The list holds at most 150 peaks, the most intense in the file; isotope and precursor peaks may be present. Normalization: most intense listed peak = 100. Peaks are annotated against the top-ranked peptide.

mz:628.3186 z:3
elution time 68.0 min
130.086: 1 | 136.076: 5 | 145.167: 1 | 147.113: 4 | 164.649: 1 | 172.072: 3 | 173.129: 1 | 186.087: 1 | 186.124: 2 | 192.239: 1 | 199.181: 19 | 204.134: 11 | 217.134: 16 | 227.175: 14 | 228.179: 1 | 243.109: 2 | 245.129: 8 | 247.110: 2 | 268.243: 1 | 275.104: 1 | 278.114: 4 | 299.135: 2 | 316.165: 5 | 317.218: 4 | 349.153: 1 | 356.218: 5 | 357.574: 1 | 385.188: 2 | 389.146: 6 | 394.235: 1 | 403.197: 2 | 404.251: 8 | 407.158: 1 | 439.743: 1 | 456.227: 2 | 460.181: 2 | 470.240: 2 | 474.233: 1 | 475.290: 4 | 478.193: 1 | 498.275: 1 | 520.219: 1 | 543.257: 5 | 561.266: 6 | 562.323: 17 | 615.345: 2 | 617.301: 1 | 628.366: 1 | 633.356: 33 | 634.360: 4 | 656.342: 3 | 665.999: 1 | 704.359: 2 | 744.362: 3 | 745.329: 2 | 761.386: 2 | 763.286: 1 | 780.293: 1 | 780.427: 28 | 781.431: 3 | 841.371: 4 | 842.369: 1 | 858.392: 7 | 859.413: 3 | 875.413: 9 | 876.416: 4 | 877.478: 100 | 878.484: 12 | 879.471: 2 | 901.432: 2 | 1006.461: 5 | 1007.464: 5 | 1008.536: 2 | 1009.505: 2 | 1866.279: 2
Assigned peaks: 147.11: y1; 204.13: y2; 317.22: y3; 404.25: y4; 475.29: y5; 562.32: y6; 633.36: y7; 780.43: y8; 877.48: y9; 1008.54: y10; 227.18: b2; 356.22: b3; 704.36: b6; 761.39: b7; 875.41: b8; 1006.46: b9; 130.09: y1-NH3; 186.12: y2-H2O; 615.35: y7-H2O; 617.30: y13-NH3++; 744.36: b7-NH3; 858.39: b8-NH3; 199.18: a2; 172.07: internal GN; 186.09: internal NA; 217.13: internal PF-CO; 243.11: internal NAG; 245.13: internal PF; 278.11: internal YN; 316.17: internal PFA; 349.15: internal YNA; 389.15: internal EYN-H2O; 403.20: internal PFAS; 407.16: internal EYN; 474.23: internal PFASA; 478.19: internal EYNA; 561.27: internal PFASAS; 136.08: Imm-Y; 228.18: b2 M+1; 634.36: y7 M+1; 781.43: y8 M+1; 876.42: b8 M+1; 878.48: y9 M+1; 1007.46: b9 M+1
Match: LLEYNAGNMPFASASIGK - 99%
Mods: none | Theoretical neutral mass: 1881.9295 Da | Error: +2.4 ppm | Matched intensity: 87% | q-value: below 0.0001 | Protein: glycine--tRNA ligase (SMACR_08842, A0A8S8ZGD1) | Position in protein: 303-320

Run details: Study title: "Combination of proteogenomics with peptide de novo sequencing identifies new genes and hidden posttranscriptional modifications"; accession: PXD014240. Origin (species): Sordaria macrospora. Experimental condition: strain: R19027 (wild type); genotype: wild type; genome: PRJNA391581; material: mycelium; time: 7 days; medium: BMM liquid medium; method: trypsin digestion, pH 8. enzyme=trypsin.